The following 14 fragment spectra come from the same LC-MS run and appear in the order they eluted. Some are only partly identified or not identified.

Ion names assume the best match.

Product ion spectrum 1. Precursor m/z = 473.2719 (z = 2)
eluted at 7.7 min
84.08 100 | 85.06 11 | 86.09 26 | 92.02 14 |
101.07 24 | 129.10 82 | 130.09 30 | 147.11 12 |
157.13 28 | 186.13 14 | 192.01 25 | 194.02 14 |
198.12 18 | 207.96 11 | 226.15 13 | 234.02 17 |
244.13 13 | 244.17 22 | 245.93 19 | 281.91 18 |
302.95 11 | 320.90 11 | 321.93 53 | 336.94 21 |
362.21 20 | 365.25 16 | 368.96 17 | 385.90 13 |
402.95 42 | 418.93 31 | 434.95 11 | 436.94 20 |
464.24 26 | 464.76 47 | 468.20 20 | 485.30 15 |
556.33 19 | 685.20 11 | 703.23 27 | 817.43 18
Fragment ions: 362.21: y(3)+ | 817.43: y(7)+ | 130.09: y(1)-NH3+ | 244.13: y(2)-NH3+ | 464.76: precursor-NH3++ | 84.08: imm(K-NH3) | 86.09: imm(L/I)
Assignment: KLNVETNK
Conf.: probable, 90%
Chemical formula: C40H72N12O14 | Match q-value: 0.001 | From protein: Clathrin light chain (L484_012108, W9RNL7) | Protein positions: 167-174 | Neutral mass: 944.529 Da

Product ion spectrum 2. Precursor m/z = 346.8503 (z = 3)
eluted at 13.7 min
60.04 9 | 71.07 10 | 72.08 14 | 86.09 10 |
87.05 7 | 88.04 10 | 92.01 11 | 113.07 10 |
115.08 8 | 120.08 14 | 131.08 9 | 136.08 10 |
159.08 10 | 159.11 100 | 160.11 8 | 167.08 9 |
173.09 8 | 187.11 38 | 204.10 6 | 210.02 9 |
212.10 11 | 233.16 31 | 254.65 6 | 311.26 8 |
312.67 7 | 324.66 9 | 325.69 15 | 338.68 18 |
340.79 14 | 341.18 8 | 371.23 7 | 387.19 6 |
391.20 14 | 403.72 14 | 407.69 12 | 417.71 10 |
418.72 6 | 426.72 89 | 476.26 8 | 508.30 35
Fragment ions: 508.30: y(4)+ | 391.20: y(7)++ | 426.72: y(8)++ | 476.26: y(9)++ | 187.11: b(2)+ | 338.68: y(6)-H2O++ | 417.71: y(8)-H2O++ | 60.04: a(1)+ | 159.11: a(2)+ | 341.18: precursor-NH3+++ | 72.08: imm(V) | 160.11: a(2)+ isotope
Assignment: SVASADPVHR
Conf.: probable, 90%
Chemical formula: C43H71N15O15 | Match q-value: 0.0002 | From protein: Uncharacterized RNA-binding protein (L484_018029, W9RRQ2) | Protein positions: 56-65 | Neutral mass: 1037.529 Da

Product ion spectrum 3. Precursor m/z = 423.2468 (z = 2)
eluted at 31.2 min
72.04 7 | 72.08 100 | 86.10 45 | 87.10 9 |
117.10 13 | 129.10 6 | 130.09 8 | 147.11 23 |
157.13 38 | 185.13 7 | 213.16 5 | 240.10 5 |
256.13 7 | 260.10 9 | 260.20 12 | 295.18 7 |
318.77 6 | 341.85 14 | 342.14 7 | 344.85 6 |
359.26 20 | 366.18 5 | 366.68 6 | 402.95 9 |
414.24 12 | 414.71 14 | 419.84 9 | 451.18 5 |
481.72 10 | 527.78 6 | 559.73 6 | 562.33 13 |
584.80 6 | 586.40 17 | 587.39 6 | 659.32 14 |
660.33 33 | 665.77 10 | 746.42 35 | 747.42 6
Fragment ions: 147.11: y(1)+ | 260.20: y(2)+ | 359.26: y(3)+ | 586.40: y(5)+ | 746.42: y(6)+ | 260.10: b(2)+ | 414.24: precursor-H2O++ | 213.16: IV internal | 72.08: imm(V) | 86.10: imm(L/I)
Assignment: VC(+57.02)NIVLK
Conf.: probable, 90%
Chemical formula: C37H68N10O10S | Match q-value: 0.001 | From protein: C2H2-type domain-containing protein (L484_001594, W9R6I8) | Protein positions: 42-48 | Neutral mass: 844.479 Da

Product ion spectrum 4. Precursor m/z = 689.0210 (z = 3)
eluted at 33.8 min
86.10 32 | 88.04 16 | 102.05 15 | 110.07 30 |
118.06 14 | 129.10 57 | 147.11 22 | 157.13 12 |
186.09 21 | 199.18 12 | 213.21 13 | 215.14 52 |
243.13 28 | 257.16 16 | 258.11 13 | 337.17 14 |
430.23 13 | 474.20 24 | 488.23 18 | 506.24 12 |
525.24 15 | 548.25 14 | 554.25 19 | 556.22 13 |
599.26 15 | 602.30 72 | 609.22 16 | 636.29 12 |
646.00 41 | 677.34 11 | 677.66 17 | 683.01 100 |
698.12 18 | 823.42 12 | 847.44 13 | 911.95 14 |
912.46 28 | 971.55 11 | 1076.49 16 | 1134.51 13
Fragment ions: 147.11: y(1)+ | 602.30: y(5)+ | 971.55: y(9)+ | 847.44: y(15)++ | 911.95: y(16)++ | 646.00: y(17)+++ | 243.13: b(2)+ | 1076.49: b(9)-H2O+ | 215.14: a(2)+ | 683.01: precursor-H2O+++ | 257.16: AGK internal | 86.10: imm(L/I) | 110.07: imm(H)
Assignment: ELEQQTHEVLAGKPPTC(+57.02)K
Conf.: probable, 90%
Chemical formula: C88H145N25O30S | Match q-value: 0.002 | From protein: aspartate-semialdehyde dehydrogenase (L484_005522, W9R0S2) | Protein positions: 210-227 | Neutral mass: 2064.041 Da

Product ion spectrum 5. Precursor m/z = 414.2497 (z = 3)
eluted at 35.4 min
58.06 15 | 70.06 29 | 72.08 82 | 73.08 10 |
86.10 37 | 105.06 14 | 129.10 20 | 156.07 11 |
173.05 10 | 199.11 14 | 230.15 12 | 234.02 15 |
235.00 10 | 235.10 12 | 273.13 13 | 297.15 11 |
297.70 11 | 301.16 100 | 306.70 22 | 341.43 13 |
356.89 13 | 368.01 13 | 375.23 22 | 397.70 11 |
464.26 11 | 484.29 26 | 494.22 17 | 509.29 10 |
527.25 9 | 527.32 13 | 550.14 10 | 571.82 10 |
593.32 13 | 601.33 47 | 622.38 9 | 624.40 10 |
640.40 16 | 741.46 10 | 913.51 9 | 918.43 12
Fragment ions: 375.23: y(3)+ | 601.33: y(5)+ | 301.16: y(5)++ | 527.32: b(5)+ | 640.40: b(6)+ | 622.38: b(6)-H2O+ | 199.11: PT internal | 230.15: TK internal | 70.06: imm(P) | 72.08: imm(V) | 86.10: imm(L/I)
Assignment: VTKPTIPESIR
Conf.: favoured, 75%
Neutral mass: 1239.727 Da

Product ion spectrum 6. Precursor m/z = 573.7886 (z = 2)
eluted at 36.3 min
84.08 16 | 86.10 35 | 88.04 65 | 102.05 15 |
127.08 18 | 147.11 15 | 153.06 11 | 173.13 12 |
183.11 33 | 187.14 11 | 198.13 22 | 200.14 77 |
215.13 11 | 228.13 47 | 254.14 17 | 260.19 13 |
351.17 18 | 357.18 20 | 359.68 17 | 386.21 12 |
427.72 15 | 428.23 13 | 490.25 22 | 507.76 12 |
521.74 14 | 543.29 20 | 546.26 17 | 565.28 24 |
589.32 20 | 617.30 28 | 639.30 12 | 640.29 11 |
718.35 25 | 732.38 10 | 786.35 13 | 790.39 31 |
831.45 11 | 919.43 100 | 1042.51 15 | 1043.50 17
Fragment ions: 147.11: y(1)+ | 260.19: y(2)+ | 490.25: y(4)+ | 589.32: y(5)+ | 790.39: y(7)+ | 919.43: y(8)+ | 228.13: b(2)+ | 357.18: b(3)+ | 507.76: y(9)-H2O++ | 639.30: b(6)-H2O+ | 640.29: b(6)-NH3+ | 200.14: a(2)+ | 565.28: precursor-NH3++ | 86.10: imm(L/I) | 88.04: imm(D)
Assignment: NLENSVDDLK
Conf.: secure, 99%
Chemical formula: C47H79N13O20 | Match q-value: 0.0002 | From protein: DUF1421 domain-containing protein (L484_020546, W9S8S3) | Protein positions: 169-178 | Neutral mass: 1145.563 Da

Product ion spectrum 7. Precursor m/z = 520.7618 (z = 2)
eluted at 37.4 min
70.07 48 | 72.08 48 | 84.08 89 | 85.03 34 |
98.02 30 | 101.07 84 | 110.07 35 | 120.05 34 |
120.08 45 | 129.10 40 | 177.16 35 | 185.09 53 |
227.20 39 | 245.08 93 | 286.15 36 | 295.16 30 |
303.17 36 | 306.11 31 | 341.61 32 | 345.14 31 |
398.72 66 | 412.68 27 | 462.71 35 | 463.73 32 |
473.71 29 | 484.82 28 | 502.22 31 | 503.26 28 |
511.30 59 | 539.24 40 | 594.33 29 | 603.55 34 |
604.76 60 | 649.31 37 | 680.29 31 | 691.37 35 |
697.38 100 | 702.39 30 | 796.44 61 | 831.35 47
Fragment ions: 511.30: y(5)+ | 697.38: y(6)+ | 796.44: y(7)+ | 398.72: y(7)++ | 245.08: b(2)+ | 129.10: y(1)-H2O+ | 72.08: imm(V) | 110.07: imm(H)
Assignment: DEVWGHLGK
Conf.: probable, 90%
Chemical formula: C47H69N13O14 | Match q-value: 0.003 | From protein: Protein decapping 5 (L484_022940, W9QTF9) | Protein positions: 462-470 | Neutral mass: 1039.509 Da

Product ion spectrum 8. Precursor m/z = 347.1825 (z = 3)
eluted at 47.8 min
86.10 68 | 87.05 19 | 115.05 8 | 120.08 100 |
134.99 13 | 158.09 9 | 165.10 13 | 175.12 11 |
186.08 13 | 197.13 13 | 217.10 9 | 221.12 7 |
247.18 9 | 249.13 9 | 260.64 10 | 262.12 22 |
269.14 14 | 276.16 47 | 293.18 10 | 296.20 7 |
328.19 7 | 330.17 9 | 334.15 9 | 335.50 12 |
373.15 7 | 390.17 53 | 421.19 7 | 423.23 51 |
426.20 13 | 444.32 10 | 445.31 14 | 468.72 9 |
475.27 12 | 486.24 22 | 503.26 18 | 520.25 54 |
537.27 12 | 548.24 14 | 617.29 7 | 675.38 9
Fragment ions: 175.12: y(1)+ | 276.16: y(2)+ | 423.23: y(3)+ | 537.27: y(4)+ | 269.14: y(4)++ | 262.12: b(2)+ | 390.17: b(4)+ | 503.26: b(5)+ | 617.29: b(6)+ | 158.09: y(1)-NH3+ | 520.25: y(4)-NH3+ | 373.15: b(4)-NH3+ | 486.24: b(5)-NH3+ | 475.27: a(5)+ | 186.08: NA internal | 86.10: imm(L/I) | 87.05: imm(N) | 120.08: imm(F)
Assignment: FNAGLNFTR
Conf.: secure, 99%
Chemical formula: C47H70N14O13 | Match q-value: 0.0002 | From protein: Mitochondrial outer membrane protein porin of 36 kDa (L484_021090, W9R9M3) | Protein positions: 158-166 | Neutral mass: 1038.526 Da

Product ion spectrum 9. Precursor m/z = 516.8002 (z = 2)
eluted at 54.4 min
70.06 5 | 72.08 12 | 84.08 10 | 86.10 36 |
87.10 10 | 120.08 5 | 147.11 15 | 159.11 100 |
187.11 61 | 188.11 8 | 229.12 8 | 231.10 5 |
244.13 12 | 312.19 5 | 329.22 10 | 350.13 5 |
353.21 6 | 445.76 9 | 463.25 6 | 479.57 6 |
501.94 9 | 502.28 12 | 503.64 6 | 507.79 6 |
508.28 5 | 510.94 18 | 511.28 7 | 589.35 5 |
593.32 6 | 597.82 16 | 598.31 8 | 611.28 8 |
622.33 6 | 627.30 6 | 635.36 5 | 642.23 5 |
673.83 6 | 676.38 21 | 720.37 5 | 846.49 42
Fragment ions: 147.11: y(1)+ | 589.35: y(5)+ | 676.38: y(6)+ | 846.49: y(8)+ | 187.11: b(2)+ | 244.13: b(3)+ | 159.11: a(2)+ | 507.79: precursor-H2O++ | 508.28: precursor-NH3++ | 72.08: imm(V) | 84.08: imm(K-NH3) | 86.10: imm(L/I) | 188.11: b(2)+ isotope
Assignment: SVGLSLSLEK
Conf.: secure, 99%
Chemical formula: C45H81N11O16 | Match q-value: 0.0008 | From protein: Homoserine kinase (L484_013723, W9QLK0) | Protein positions: 130-139 | Neutral mass: 1031.586 Da

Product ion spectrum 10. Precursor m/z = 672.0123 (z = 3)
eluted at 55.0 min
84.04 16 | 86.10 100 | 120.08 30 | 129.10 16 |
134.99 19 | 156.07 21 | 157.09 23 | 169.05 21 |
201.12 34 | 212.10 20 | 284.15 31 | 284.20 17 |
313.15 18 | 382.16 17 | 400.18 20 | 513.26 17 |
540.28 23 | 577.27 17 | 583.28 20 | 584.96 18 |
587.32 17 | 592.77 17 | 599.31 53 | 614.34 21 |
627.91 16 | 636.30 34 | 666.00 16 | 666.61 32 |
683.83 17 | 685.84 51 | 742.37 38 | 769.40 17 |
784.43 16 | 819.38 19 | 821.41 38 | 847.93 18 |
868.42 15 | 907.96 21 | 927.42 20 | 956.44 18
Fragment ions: 927.42: y(8)+ | 592.77: y(11)++ | 636.30: y(12)++ | 685.84: y(13)++ | 742.37: y(14)++ | 821.41: y(16)++ | 201.12: b(2)+ | 847.93: y(17)-H2O++ | 284.15: b(3)-H2O+ | 513.26: b(6)-H2O+ | 666.00: precursor-H2O+++ | 284.20: AIV internal | 86.10: imm(L/I)
Assignment: LSTASAIVSGTVLGTHDDNR
Conf.: probable, 90%
Chemical formula: C83H140N26O32 | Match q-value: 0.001 | From protein: Leucine aminopeptidase 3 (L484_002874, W9RX96) | Protein positions: 205-224 | Neutral mass: 2013.015 Da

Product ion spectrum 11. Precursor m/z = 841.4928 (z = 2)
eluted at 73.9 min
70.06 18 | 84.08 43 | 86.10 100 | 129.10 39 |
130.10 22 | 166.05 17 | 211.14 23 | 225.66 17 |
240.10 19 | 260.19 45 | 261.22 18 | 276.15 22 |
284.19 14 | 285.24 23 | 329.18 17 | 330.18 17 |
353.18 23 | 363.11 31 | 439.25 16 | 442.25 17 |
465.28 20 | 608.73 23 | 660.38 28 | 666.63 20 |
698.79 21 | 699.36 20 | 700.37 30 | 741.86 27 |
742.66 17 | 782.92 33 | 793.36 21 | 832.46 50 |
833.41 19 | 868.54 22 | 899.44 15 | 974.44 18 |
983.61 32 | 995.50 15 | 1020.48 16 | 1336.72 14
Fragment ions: 260.19: y(2)+ | 660.38: y(6)+ | 983.61: y(9)+ | 329.18: b(3)+ | 699.36: b(6)+ | 442.25: y(4)-H2O+ | 868.54: y(8)-H2O+ | 832.46: precursor-H2O++ | 70.06: imm(P) | 86.10: imm(L/I)
Assignment: KAEQELPLILSAELK
Conf.: probable, 90%
Chemical formula: C76H132N18O24 | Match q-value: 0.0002 | From protein: VOC domain-containing protein (L484_015849, W9RDZ4) | Protein positions: 59-73 | Neutral mass: 1680.971 Da

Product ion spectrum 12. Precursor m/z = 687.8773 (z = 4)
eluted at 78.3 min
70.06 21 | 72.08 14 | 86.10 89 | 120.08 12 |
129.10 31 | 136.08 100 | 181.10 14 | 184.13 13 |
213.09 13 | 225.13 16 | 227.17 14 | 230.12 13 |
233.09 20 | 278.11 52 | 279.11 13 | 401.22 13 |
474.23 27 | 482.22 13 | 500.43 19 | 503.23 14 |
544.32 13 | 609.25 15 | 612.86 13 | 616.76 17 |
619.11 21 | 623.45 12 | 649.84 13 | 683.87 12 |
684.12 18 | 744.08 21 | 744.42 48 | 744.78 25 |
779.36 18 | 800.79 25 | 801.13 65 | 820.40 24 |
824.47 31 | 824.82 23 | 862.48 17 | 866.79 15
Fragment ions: 744.08: y(21)+++ | 800.79: y(23)+++ | 824.47: y(24)+++ | 862.48: y(25)+++ | 278.11: b(2)+ | 129.10: y(1)-H2O+ | 230.12: SAA internal | 70.06: imm(P) | 86.10: imm(L/I) | 120.08: imm(F) | 136.08: imm(Y) | 744.42: y(21)+++ isotope | 801.13: y(23)+++ isotope
Assignment: YNAGISLNKPDFSAALLLTDKGQALK
Conf.: uncertain, 60%
Neutral mass: 2747.480 Da

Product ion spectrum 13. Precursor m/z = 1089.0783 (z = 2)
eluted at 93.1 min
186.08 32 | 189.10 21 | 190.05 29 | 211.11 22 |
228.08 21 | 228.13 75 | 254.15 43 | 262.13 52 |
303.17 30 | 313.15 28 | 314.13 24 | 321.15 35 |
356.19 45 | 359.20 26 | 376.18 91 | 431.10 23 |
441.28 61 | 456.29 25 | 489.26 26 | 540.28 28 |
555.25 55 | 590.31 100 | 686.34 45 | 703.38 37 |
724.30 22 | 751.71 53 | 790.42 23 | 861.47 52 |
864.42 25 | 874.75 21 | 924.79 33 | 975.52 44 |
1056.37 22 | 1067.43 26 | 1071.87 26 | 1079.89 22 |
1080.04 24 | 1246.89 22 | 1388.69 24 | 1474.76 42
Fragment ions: 376.18: y(3)+ | 489.26: y(4)+ | 590.31: y(5)+ | 861.47: y(8)+ | 975.52: y(19)++ | 228.13: b(2)+ | 356.19: b(4)+ | 703.38: b(7)+ | 790.42: b(8)+ | 1474.76: b(15)+ | 211.11: b(2)-NH3+ | 686.34: b(7)-NH3+
Assignment: LNAGLSFSNADLIASLTLNDK
Conf.: probable, 90%
Chemical formula: C95H157N25O33 | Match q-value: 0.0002 | From protein: Mitochondrial outer membrane protein porin of 34 kDa (L484_001516, W9QZM5) | Protein positions: 158-178 | Neutral mass: 2176.142 Da

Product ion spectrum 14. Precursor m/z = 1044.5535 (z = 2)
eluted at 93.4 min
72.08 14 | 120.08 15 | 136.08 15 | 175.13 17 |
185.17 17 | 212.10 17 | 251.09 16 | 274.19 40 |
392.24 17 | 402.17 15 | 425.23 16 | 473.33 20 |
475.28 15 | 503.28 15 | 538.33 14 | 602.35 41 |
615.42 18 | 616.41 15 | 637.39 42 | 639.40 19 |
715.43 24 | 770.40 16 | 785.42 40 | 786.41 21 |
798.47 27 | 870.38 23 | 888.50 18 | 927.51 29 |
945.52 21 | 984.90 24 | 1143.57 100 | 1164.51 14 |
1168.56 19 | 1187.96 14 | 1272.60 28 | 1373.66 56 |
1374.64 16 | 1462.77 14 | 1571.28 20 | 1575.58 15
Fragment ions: 274.19: y(2)+ | 785.42: y(7)+ | 1143.57: y(10)+ | 1272.60: y(11)+ | 1373.66: y(12)+ | 602.35: b(5)+ | 715.43: b(6)+ | 945.52: b(8)+ | 798.47: b(7)-H2O+ | 927.51: b(8)-H2O+ | 185.17: a(2)+ | 212.10: PN internal | 503.28: LIFE internal | 72.08: imm(V) | 120.08: imm(F)
Assignment: VLIFEITEPNFPVDEAVR
Conf.: probable, 90%
Chemical formula: C97H150N22O29 | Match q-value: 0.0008 | From protein: DNA-damage-repair/toleration protein (L484_026016, W9RFT6) | Protein positions: 307-324 | Neutral mass: 2087.092 Da

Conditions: The material is from Morus alba. Sample details: material: suspension culture cells; extract: total protein, phenol extraction, tryptic digest. Digestion protease: trypsin. Peptides were fragmented with CID and the spectra were recorded on 6550 iFunnel Q-TOF LC/MS.